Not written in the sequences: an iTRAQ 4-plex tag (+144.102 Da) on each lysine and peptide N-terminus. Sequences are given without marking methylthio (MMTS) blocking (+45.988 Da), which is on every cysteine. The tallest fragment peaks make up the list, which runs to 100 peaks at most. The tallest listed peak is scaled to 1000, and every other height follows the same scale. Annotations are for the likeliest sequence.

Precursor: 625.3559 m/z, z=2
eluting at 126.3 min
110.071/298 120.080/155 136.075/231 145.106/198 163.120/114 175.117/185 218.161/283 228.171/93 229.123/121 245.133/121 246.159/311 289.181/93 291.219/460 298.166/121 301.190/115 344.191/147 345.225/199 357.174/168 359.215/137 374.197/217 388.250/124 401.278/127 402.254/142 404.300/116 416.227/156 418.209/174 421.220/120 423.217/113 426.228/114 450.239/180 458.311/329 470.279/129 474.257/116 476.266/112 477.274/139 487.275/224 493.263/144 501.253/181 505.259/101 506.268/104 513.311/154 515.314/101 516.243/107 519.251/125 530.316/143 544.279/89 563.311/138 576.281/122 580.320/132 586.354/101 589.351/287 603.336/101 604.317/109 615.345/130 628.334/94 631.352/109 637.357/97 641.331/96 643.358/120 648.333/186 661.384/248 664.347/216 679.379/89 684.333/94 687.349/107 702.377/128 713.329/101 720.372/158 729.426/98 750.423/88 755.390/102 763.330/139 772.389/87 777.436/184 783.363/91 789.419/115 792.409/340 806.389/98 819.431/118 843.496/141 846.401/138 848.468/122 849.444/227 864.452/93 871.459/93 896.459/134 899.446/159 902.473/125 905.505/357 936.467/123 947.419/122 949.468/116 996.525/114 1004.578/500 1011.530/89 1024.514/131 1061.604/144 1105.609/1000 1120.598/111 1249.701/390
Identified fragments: 175.117 y1, 792.409 y6, 905.505 y7, 1004.578 y8, 246.159 b1, 345.225 b2, 458.311 b3, 589.351 b4, 849.444 b6, 513.311 y4-NH3, 643.358 y5-H2O, 702.377 b5-H2O, 218.161 a1
Proposed peptide: TVLMMELIR, confident
PTMs: only the fixed ones | Elemental formula: C52[13C]3H100N13[15N]O14S2 | Calculated monoisotopic mass: 1248.7056 Da | Share of listed intensity explained: 21% | Bonds covered: 6 of 8 | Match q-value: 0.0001 | Neutral mass: 1248.697 Da

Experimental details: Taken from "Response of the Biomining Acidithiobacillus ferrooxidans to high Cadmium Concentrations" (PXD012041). Species sampled: Acidithiobacillus ferrooxidans ATCC 53993. Recorded for this sample: strain: ATCC 53993; material: cells; itraq mix: control (114), adapted to 100 mM CdSO4 (115), 60 min shock in 75 mM CdSO4 (116). Proteins were digested with trypsin. Measurements were performed with TripleTOF 5600 as the instrument.